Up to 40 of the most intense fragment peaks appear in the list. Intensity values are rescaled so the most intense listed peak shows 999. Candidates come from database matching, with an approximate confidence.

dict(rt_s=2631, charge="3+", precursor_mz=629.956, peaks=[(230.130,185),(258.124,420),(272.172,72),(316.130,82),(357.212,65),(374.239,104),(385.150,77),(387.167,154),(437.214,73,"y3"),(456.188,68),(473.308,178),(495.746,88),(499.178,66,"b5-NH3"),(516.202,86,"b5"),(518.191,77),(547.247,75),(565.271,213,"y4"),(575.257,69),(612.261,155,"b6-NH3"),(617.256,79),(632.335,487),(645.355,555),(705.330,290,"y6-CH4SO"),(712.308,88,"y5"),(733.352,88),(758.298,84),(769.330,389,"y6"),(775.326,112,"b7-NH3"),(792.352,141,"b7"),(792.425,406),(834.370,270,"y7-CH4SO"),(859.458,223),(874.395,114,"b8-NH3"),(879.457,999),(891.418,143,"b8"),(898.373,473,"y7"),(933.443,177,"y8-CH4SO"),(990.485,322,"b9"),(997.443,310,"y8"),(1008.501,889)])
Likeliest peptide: SAENNLYVVEGM[+15.9949]QFDR (prob. 0.99)
PTMs: oxidation on M12; Chemical formula: C80H122N22O29S; Theoretical neutral mass: 1886.8469 Da; Intensity explained: 38%; Bonds covered: 8 of 15; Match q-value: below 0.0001; Precursor neutral mass: 1886.846 Da; Order not shown by the fragments: S1-N5, L6-Y7, F14-R16

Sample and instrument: The biological source of the sample is Arabidopsis thaliana. Sample conditions: extract: IgG bead affinity purification, in-gel tryptic digest. The digesting enzyme was trypsin. Spectra were acquired on maXis.